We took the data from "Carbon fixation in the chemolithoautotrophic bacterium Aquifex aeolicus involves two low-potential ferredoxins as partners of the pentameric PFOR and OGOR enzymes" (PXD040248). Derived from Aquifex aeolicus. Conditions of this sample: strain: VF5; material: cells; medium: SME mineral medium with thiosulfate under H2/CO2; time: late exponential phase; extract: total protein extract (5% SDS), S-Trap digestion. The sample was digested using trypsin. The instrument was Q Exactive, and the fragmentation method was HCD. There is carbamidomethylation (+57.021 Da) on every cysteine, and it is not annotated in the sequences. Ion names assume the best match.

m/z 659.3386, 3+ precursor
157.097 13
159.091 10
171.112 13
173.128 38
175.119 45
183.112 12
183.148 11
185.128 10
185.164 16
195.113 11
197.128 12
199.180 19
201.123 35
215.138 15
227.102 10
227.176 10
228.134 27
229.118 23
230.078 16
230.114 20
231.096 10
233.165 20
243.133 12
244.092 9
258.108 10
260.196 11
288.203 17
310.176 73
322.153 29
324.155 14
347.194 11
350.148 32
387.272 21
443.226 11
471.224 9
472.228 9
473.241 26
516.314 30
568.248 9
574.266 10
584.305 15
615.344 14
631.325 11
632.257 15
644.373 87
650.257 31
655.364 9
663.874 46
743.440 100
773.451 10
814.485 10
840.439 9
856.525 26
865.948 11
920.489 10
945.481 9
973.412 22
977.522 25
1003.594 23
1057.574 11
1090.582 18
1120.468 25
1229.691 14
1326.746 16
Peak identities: [(175.119, "y1"), (288.203, "y2"), (387.272, "y3"), (516.314, "y4"), (644.373, "y5"), (743.440, "y6"), (856.525, "y7"), (1003.594, "y8"), (1229.691, "y10"), (615.344, "y10 2+"), (1326.746, "y11"), (663.874, "y11 2+"), (157.097, "b2"), (650.257, "b7"), (973.412, "b10"), (655.364, "y11-NH3 2+"), (632.257, "b7-H2O"), (195.113, "internal PP"), (201.123, "internal EV-CO"), (227.102, "internal PE"), (228.134, "internal VQ"), (229.118, "internal EV"), (230.114, "internal QE-CO"), (258.108, "internal QE"), (324.155, "internal PPE"), (471.224, "internal PPEF"), (584.305, "internal PPEFI")]
ID: VGGGM(ox)TMPPEFIVQEVLR 55%; or VGGGMTM(ox)PPEFIVQEVLR 40%
Same sequence; the site is what is uncertain.
Measured neutral mass: 1974.994 Da